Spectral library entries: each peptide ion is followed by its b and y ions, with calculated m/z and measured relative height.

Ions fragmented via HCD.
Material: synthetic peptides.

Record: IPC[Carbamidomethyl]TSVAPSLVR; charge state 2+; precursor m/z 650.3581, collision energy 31
642.393 [100.0%] y6
571.356 [90.3%] y5
929.541 [68.6%] y9
828.494 [57.2%] y8
593.816 [36.1%] y11 2+
741.462 [35.0%] y7
211.144 [34.0%] b2
175.119 [26.4%] y1
1089.572 [25.8%] y10
371.175 [22.5%] b3
472.222 [6.0%] b4
274.187 [4.7%] y2
559.254 [3.3%] b5
474.303 [3.1%] y4
658.323 [2.7%] b6
1186.625 [2.4%] y11
729.360 [2.3%] b7
387.271 [2.0%] y3
321.700 [0.9%] y6 2+

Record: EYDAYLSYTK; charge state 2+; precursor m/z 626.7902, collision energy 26
774.403 [100.0%] y6
611.340 [99.0%] y5
960.467 [85.9%] y8
498.256 [72.5%] y4
845.440 [42.0%] y7
411.224 [18.7%] y3
248.160 [15.7%] y2
293.113 [11.7%] b2
147.113 [6.7%] y1
408.140 [6.0%] b3
387.705 [3.9%] y6 2+
479.177 [3.9%] b4
1123.531 [3.7%] y9
642.241 [1.5%] b5
562.269 [1.2%] y9 2+
755.325 [1.1%] b6
480.737 [1.0%] y8 2+

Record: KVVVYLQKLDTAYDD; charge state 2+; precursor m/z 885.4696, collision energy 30
327.239 [100.0%] b3
426.307 [73.2%] b4
589.371 [71.1%] b5
702.455 [66.3%] b6
940.426 [63.4%] y8
228.171 [61.9%] b2
1344.632 [58.4%] y11
412.135 [55.5%] y3
818.951 [39.4%] b14 2+
249.072 [37.1%] y2
1068.484 [34.1%] y9
830.513 [33.4%] b7
1542.769 [32.0%] y13
1358.804 [28.0%] b12
679.906 [27.8%] b12 2+
1443.700 [26.8%] y12
761.437 [26.3%] b13 2+
1181.568 [23.4%] y10

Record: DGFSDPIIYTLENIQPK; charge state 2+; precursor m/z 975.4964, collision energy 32
244.166 [100.0%] y2
1105.589 [86.0%] y9
1428.810 [68.1%] y12
1218.673 [49.5%] y10
942.525 [35.1%] y8
845.404 [33.3%] b8
320.124 [32.9%] b3
728.394 [22.2%] y6
732.320 [21.6%] b7
841.478 [20.7%] y7
147.113 [20.5%] y1
599.351 [19.6%] y5
372.224 [16.1%] y3
522.183 [14.6%] b5
407.156 [13.5%] b4
1331.757 [12.0%] y11
619.236 [9.5%] b6
714.909 [7.4%] y12 2+
553.298 [7.0%] y9 2+

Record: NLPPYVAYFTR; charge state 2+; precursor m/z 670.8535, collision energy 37
1016.520 [100.0%] y8
756.404 [75.6%] y6
919.467 [64.8%] y7
657.336 [57.5%] y5
1113.573 [56.8%] y9
557.290 [52.3%] y9 2+
175.119 [36.6%] y1
508.764 [19.2%] y8 2+
586.298 [16.6%] y4
325.187 [14.7%] b3
228.134 [14.4%] b2
423.235 [7.7%] y3

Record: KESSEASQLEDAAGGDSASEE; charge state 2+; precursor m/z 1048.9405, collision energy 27
751.274 [100.0%] y8
960.463 [85.7%] b9
1089.506 [78.7%] b10
847.379 [76.9%] b8
632.289 [69.8%] b6
364.135 [68.7%] y3
822.311 [65.2%] y9
1346.607 [63.5%] b13
1275.570 [48.7%] b12
1204.533 [39.7%] b11
719.321 [39.2%] b7
561.251 [32.9%] b5
831.858 [31.2%] b17 2+
893.348 [30.0%] y10
522.204 [28.2%] y5
277.103 [28.1%] y2
435.172 [26.2%] y4
694.253 [23.6%] y7
148.060 [22.2%] y1
788.342 [19.8%] b16 2+
1008.375 [18.1%] y11
867.377 [17.8%] b18 2+
638.289 [15.5%] b12 2+
1137.418 [14.9%] y12
1403.629 [12.9%] b14
975.414 [12.9%] b20 2+
910.893 [12.6%] b19 2+
345.177 [11.5%] b3
673.807 [11.3%] b13 2+
1250.502 [10.8%] y13
637.231 [10.0%] y6
730.829 [9.8%] b15 2+
602.770 [9.8%] b11 2+
432.209 [9.3%] b4
258.145 [7.5%] b2
702.318 [6.8%] b14 2+
1460.650 [4.4%] b15
1575.677 [2.8%] b16
1378.560 [2.7%] y14
1465.593 [2.7%] y15
545.257 [2.6%] b10 2+

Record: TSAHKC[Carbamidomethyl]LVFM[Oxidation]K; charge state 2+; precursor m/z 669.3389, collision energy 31
147.113 [100.0%] y1
1044.530 [64.2%] b9
897.461 [48.3%] b8
294.148 [44.8%] y2
441.217 [43.0%] y3
539.780 [39.3%] y8 2+
941.495 [34.7%] y7
397.183 [33.0%] b4
575.299 [30.0%] y9 2+
813.400 [29.7%] y6
540.285 [29.6%] y4
798.393 [27.7%] b7
525.278 [23.2%] b5
618.815 [18.7%] y10 2+
522.768 [17.0%] b9 2+
1078.554 [9.5%] y8
596.286 [7.6%] b10 2+
189.087 [6.4%] b2
471.251 [5.6%] y7 2+
685.309 [5.3%] b6

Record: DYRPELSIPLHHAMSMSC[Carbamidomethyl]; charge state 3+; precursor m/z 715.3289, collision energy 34
179.048 [100.0%] y1
266.081 [43.1%] y2
765.397 [17.1%] b13 2+
974.494 [15.8%] b8
729.878 [13.6%] b12 2+
861.410 [12.8%] b7
435.199 [12.6%] b3
1321.690 [10.1%] b11
661.349 [9.6%] b11 2+
774.378 [6.8%] b6
830.917 [6.0%] b14 2+
1184.631 [5.9%] b10
874.433 [5.1%] b15 2+
1170.485 [4.1%] y10
431.209 [3.9%] b7 2+
536.277 [1.8%] b9 2+
387.693 [1.5%] b6 2+
397.121 [1.5%] y3
279.098 [1.2%] b2

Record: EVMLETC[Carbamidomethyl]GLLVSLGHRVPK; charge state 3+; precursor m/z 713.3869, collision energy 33
833.459 [100.0%] y15 2+
768.938 [43.9%] y14 2+
229.118 [41.5%] b2
890.001 [37.1%] y16 2+
955.521 [26.7%] y17 2+
893.532 [26.6%] y8
244.166 [17.2%] y2
718.414 [17.2%] y13 2+
992.600 [16.9%] y9
147.113 [13.5%] y1
1105.684 [12.2%] y10
638.398 [12.0%] y12 2+
693.415 [11.5%] y6
360.159 [9.3%] b3
499.335 [6.0%] y4
343.234 [3.5%] y3
1275.790 [3.2%] y12
806.500 [2.8%] y7